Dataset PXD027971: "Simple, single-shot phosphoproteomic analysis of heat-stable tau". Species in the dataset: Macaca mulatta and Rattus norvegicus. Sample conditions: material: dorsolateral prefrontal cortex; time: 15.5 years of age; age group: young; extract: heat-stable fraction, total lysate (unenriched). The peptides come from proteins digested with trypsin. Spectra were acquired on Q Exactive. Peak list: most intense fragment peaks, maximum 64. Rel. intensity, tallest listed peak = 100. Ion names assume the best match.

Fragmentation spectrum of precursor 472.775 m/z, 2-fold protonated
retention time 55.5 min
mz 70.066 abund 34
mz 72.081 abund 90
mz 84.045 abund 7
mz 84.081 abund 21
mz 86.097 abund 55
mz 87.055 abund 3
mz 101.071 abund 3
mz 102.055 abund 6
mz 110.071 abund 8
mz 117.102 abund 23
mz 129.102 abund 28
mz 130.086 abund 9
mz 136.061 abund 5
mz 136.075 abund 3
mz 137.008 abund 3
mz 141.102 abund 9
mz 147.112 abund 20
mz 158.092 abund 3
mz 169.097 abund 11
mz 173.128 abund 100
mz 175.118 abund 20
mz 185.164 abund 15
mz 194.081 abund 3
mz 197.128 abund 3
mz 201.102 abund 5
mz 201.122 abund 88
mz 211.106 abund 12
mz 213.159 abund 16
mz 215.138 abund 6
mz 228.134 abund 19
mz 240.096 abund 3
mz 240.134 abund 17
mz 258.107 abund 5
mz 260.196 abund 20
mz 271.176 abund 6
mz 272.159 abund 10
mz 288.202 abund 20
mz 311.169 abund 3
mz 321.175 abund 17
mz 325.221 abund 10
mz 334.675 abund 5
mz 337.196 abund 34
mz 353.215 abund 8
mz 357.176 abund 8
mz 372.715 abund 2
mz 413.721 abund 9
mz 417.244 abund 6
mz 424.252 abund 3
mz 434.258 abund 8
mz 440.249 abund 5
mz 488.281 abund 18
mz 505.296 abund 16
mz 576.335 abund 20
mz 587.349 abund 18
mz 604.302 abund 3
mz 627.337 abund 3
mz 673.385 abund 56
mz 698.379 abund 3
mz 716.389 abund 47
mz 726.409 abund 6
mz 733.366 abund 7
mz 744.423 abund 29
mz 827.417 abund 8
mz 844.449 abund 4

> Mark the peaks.
173.128 is a2, 201.122 is b2, 673.385 is y7, 86.097 is L/I immonium, 70.066 is P immonium, 337.196 is y7^2, 744.423 is y8, 129.102 is y1-H2O, 84.081 is K-NH3 immonium, 147.112 is y1, 576.335 is y6, 240.134 is APA internal, 321.175 is y3, 505.296 is y5, 169.097 is AP internal, 272.159 is b3, 141.102 is AP-CO internal, 130.086 is y1-NH3, 434.258 is y4, 353.215 is LAPA internal, 726.409 is y8-H2O, 440.249 is b5, 311.169 is APAA internal, 372.715 is y8^2

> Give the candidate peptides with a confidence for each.
SLAPAAISSK (prob. 99%)